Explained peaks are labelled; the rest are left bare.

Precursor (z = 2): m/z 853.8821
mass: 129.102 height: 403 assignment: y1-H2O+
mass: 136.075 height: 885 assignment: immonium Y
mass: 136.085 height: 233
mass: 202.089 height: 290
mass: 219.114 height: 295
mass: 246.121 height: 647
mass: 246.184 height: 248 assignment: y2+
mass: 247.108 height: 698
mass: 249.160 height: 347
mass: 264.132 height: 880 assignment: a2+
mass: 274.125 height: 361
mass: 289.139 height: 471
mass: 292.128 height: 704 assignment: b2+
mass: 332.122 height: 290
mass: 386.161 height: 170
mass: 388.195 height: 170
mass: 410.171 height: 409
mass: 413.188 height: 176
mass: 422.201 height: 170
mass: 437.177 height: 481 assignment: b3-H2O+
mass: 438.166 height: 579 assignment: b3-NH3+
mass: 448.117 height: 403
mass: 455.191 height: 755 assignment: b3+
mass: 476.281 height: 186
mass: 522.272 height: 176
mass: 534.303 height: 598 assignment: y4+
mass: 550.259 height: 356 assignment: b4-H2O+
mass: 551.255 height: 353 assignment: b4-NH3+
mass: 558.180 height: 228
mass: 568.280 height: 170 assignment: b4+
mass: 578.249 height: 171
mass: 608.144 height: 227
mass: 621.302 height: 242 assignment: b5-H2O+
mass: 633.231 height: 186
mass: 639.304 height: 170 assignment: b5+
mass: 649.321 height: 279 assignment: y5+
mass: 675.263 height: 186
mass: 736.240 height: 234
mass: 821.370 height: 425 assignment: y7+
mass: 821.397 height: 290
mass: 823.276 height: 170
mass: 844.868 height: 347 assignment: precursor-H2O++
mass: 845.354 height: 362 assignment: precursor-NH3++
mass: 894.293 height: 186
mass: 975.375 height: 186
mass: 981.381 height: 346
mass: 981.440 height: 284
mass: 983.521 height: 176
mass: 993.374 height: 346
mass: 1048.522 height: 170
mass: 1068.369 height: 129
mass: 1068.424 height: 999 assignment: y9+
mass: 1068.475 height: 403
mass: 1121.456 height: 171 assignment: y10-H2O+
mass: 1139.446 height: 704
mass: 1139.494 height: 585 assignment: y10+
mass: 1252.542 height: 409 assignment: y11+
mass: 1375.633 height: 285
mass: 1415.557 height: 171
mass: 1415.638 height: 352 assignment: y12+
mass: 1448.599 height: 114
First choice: QYYLASC(cam)GDDC(cam)KVK
ID confidence: 0.99
Formula: C72H111N19O25S2
Mass error: +3.3 ppm
Matched intensity: 50%
Bonds covered: 8 of 13
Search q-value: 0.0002
Protein match: EARP and GARP complex-interacting protein 1 (Eipr1, Q8K0G5)
Protein positions: 241-254
Measured neutral mass: 1705.750 Da
Stretches of unproven order: Q1-Y2, S6-C7, G8-D9, C11-K12, V13-K14

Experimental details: Sample species: Mus musculus. Sample conditions: material: testis; genotype: pAcr-EGFP transgenic; extract: anti-GFP immunoprecipitation. Digest: trypsin. MS/MS acquired on TripleTOF 5600.